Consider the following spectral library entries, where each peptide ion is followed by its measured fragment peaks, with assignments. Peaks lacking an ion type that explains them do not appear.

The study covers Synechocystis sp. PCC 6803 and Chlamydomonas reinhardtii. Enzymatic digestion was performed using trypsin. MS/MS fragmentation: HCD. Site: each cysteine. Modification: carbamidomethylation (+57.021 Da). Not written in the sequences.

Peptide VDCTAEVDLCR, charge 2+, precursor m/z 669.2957
133.043|442 "C(cam) immonium"
175.119|156 "y1"
215.102|285 "b2"
318.124|140 "y2-17"
375.133|210 "b3"
448.233|574 "y3"
563.259|444 "y4"
662.326|593 "y5"
791.367|833 "y6"
862.406|1000 "y7"
963.446|743 "y8"
1123.479|191 "y9"
1238.511|219 "y10"
Estimated probability: 99%

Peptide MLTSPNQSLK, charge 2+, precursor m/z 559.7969
147.113|94 "y1"
217.137|1000 "a2"
245.131|379 "b2"
343.695|111 "y6(2+)"
387.206|115 "y7(2+)"
589.327|116 "y5"
686.379|643 "y6"
773.411|375 "y7"
874.457|888 "y8"
987.544|191 "y9"
Estimated probability: 99%

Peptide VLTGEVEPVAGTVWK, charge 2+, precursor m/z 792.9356
147.112|52 "y1"
159.076|113 "int(TG)"
185.165|388 "a2"
187.072|62 "int(GE)"
213.160|300 "b2"
215.138|60 "int(LT)"
229.117|64 "int(EV)"
288.118|195 "int(TGE)"
314.206|59 "b3"
333.192|119 "y2"
387.187|155 "int(TGEV)"
401.201|68 "int(LTGE)"
472.275|67 "a5"
500.268|70 "b5"
525.305|49 "int(PVAGTV)"
590.327|119 "y5"
661.365|176 "y6"
760.434|47 "y7"
857.486|1000 "y8"
968.515|118 "y9-18"
986.529|387 "y9"
1085.593|257 "y10"
1214.639|96 "y11"
1271.654|209 "y12"
1372.704|382 "y13"
Estimated probability: 99%